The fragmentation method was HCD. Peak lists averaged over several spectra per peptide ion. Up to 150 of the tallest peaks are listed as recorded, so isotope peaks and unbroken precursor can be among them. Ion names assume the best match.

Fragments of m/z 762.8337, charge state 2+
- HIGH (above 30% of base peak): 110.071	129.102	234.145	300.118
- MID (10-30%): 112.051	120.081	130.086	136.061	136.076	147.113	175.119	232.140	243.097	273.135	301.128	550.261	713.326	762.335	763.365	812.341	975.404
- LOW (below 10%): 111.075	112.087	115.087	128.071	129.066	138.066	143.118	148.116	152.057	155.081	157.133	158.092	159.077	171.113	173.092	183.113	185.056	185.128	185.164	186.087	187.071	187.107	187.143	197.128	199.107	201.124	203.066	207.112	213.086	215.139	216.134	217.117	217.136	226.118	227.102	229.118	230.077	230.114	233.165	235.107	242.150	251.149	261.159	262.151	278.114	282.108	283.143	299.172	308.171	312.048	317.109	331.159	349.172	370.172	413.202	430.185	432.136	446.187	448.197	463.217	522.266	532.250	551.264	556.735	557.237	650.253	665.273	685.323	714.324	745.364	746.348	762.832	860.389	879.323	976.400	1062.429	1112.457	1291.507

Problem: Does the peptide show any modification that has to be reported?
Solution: Yes - formylation on the N-terminus.

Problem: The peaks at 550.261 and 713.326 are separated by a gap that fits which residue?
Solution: The gap equals 163.065 and corresponds to tyrosine (Y), which has a residue mass of 163.063.

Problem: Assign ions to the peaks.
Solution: 110.071 -> immonium H; 111.075 -> immonium H isotope; 120.081 -> immonium F; 128.071 -> b1+; 129.102 -> y1-H2O+; 130.086 -> y1-NH3+; 136.076 -> immonium Y; 143.118 -> internal GL-CO; 147.113 -> y1+; 148.116 -> y1+ isotope; 171.113 -> internal GL; 185.056 -> internal SD-H2O; 203.066 -> internal SD; 207.112 -> internal FS-CO; 216.134 -> y2-H2O+; 217.117 -> y2-NH3+; 217.136 -> y2-H2O+ isotope; 230.077 -> internal DN; 234.145 -> y2+; 235.107 -> internal FS; 243.097 -> b2+; 251.149 -> internal LH; 273.135 -> internal HY-CO; 282.108 -> b3-H2O+; 300.118 -> b3+; 301.128 -> internal HY; 308.171 -> internal GLH; 317.109 -> internal SDN; 331.159 -> y3-H2O+; 349.172 -> y3+; 413.202 -> b4+; 432.136 -> internal SDND; 446.187 -> y4-NH3+; 448.197 -> internal HYF; 463.217 -> y4+; 522.266 -> a5+; 532.250 -> b5-H2O+; 550.261 -> b5+; 551.264 -> b5+ isotope; 556.735 -> y9++; 557.237 -> y9++ isotope; 665.273 -> y6+; 685.323 -> a6+; 713.326 -> b6+; 714.324 -> b6+ isotope; 762.832 -> precursor++; 812.341 -> y7+; 860.389 -> b7+; 975.404 -> y8+; 976.400 -> y8+ isotope; 1112.457 -> y9+

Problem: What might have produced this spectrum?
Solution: [Formyl]-VDGLHYFSDNDSK
Confidence in the match: 99%

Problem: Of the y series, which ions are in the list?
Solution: y1, y2, y3, y4, y6, y7, y8 and y9.

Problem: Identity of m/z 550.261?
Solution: The peak at m/z 550.261 is the ion b5+, which here means the first 5 residues (VDGLH), charge 1+.

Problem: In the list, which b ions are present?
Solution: b1, b2, b3, b4, b5, b6 and b7.